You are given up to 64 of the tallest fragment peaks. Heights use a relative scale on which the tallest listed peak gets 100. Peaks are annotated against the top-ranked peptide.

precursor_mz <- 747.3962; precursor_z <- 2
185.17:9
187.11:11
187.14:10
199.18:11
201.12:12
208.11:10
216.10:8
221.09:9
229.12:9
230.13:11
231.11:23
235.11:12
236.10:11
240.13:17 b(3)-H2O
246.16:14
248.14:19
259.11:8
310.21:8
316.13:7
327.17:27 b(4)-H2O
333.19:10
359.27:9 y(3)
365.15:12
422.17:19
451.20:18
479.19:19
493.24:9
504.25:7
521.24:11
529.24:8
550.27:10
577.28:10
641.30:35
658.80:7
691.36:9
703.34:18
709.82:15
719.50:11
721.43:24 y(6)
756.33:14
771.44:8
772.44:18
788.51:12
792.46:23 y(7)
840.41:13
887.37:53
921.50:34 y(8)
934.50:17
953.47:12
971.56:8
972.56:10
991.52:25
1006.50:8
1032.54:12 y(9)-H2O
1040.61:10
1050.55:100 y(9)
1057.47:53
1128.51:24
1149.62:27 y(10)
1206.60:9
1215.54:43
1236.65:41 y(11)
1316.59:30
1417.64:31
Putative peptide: GSISVEEAFNTLVK (99%)
Mods: none
Monoisotopic mass: 1492.7773 Da
Mass error: +0.4 ppm
Bond coverage: 7 of 13
From protein: Protein SDS23 (SDS23, P53172)

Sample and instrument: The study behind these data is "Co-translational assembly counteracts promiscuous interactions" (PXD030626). Species sampled: Saccharomyces cerevisiae. The enzyme used for digestion was trypsin. The spectra were recorded on Orbitrap Fusion Lumos. These are deconvoluted peaks, so an ion of higher charge, the precursor included, can appear at its 1+ m/z.